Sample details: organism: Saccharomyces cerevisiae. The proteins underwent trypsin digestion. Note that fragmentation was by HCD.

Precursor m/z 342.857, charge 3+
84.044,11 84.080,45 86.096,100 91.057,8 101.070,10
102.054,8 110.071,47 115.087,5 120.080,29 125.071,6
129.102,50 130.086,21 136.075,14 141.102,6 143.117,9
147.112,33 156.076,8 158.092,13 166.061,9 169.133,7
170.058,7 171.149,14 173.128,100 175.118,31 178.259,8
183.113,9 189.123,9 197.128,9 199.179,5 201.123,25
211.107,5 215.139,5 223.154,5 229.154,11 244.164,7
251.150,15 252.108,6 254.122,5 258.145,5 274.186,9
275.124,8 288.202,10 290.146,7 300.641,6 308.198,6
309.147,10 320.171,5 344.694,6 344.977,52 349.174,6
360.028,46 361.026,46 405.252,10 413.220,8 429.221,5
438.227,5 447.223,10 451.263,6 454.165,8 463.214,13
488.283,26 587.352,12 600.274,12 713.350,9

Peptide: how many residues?
9 residues long.

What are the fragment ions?
147.112 → y1
349.174 → y3
463.214 → y4
600.274 → y5
300.641 → y5++
713.350 → y6
201.123 → b2
129.102 → y1-H2O
130.086 → y1-NH3
183.113 → b2-H2O
173.128 → a2
451.263 → internal SIIH
454.165 → internal HNSD
84.080 → imm(K-NH3)
86.096 → imm(L/I)
110.071 → imm(H)

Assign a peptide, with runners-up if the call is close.
ISIIHNSDK (99%)